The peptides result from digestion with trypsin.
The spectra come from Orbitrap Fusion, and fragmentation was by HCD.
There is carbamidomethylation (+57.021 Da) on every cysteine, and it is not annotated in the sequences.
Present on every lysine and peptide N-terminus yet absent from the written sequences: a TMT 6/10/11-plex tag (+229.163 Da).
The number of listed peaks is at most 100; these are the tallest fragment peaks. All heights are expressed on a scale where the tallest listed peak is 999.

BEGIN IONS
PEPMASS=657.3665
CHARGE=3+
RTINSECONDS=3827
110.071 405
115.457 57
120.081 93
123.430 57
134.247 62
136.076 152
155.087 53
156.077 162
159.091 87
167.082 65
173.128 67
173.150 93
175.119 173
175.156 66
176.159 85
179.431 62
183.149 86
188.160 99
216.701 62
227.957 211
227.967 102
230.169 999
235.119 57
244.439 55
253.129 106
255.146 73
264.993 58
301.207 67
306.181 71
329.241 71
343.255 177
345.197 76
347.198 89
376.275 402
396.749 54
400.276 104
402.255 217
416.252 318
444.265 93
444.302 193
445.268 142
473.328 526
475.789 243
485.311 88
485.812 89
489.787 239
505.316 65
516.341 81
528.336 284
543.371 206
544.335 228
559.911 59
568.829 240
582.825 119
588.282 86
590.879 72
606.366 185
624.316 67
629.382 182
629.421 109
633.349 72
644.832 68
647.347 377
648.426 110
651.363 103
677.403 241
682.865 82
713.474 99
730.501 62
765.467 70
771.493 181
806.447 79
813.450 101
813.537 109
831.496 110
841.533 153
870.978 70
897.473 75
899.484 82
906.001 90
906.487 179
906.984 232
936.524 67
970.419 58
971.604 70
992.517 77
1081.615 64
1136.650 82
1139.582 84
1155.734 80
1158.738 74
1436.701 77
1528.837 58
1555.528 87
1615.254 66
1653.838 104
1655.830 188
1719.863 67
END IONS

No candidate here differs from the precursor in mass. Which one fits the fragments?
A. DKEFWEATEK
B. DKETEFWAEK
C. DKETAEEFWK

Pick A, DKEFWEATEK.

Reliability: 0.99
Fragment ions: 120.081 is imm(F) | 159.091 is imm(W) | 230.169 is tag ion | 345.197 is b1 | 376.275 is y1 | 416.252 is b3 2+ | 489.787 is b4 2+ | 505.316 is y2 | 582.825 is b5 2+ | 606.366 is y3 | 647.347 is b6 2+ | 651.363 is prec-H2O 3+ | 677.403 is y4 | 682.865 is b7 2+ | 806.447 is y5 | 813.450 is y9 2+ | 831.496 is b3 | 992.517 is y6 | 1139.582 is y7